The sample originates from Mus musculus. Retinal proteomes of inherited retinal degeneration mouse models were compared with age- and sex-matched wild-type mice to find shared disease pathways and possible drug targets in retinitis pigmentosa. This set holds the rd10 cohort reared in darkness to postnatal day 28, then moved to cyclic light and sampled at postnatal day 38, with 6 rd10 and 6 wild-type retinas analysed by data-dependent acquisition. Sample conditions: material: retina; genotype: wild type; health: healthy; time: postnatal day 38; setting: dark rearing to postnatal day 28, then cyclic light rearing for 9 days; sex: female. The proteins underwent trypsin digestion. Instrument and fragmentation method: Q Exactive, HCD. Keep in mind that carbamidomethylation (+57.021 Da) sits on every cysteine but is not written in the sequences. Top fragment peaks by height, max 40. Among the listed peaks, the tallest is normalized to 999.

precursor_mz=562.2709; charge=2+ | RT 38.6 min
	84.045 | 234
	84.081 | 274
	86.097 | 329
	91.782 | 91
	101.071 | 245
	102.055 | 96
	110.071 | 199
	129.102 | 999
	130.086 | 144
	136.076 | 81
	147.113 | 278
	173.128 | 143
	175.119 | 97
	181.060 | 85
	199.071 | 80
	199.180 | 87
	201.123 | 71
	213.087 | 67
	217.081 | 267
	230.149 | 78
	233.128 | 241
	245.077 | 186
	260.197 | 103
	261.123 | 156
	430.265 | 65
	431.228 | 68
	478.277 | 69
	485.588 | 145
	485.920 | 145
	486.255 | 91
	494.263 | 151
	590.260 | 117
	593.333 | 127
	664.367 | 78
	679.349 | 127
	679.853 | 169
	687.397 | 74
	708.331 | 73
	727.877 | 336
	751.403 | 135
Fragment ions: 147.113 (y1), 260.197 (y2), 494.263 (y4), 593.333 (y5), 664.367 (y6), 751.403 (y7), 245.077 (b2), 129.102 (y1-H2O), 130.086 (y1-NH3), 430.265 (y4-CH4SO), 431.228 (y8-H2O++), 217.081 (a2), 84.045 (immonium E-H2O), 84.081 (immonium K-NH3), 86.097 (immonium L/I), 101.071 (immonium Q), 102.055 (immonium E)
What it could be:
1) DEQSAVSM[+15.9949]LK (99%)
Molecular formula: C45H78N12O19S
Theoretical neutral mass: 1122.5227 Da
Protein: Spectrin beta chain, non-erythrocytic 1 (Sptbn1, Q62261)
Neutral mass: 1122.527 Da
Order not shown by the fragments: D1-E2, S7-M8